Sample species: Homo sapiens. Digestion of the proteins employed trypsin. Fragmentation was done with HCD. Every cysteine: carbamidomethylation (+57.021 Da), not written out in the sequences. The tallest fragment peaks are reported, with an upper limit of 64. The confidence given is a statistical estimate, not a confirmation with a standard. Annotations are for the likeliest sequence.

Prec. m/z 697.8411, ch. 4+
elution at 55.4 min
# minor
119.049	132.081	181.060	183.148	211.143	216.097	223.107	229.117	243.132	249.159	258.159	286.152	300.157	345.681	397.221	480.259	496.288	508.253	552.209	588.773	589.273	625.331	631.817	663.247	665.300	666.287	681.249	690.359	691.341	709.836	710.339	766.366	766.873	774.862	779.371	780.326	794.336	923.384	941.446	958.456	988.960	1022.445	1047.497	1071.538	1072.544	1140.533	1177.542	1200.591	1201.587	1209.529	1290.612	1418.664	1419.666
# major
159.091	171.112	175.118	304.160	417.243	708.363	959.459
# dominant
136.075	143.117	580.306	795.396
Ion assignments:
- 136.075: Imm-Y
- 143.117: a2
- 159.091: Imm-W
- 171.112: b2
- 175.118: y1
- 183.148: PL-CO internal
- 211.143: PL internal
- 216.097: SQ internal
- 229.117: VE internal
- 243.132: IE internal
- 286.152: y2-H2O
- 300.157: b3
- 304.160: y2
- 345.681: y5-H2O++
- 397.221: PLW internal
- 417.243: y3
- 496.288: PLWV internal
- 580.306: y4
- 625.331: PLWVE internal
- 690.359: y5-H2O
- 691.341: y5-NH3
- 708.363: y5
- 795.396: y6
- 958.456: y7
- 959.459: y7 isotope
- 988.960: b18-NH3++
- 1071.538: y8
- 1072.544: y8 isotope
- 1177.542: b21-H2O++
- 1200.591: y9
- 1201.587: y9 isotope
Best candidate: AVEPLWVEGAGHNDIELYSQYLER
ID confidence: 90%
Elemental formula: C126H186N32O40 | Cleavages seen: 11 of 23 | Source protein: Alpha/beta hydrolase domain-containing protein 17A (ABHD17A, Q96GS6) | Precursor neutral mass: 2787.335 Da | Order taken from the database: A1-V2, P4-I15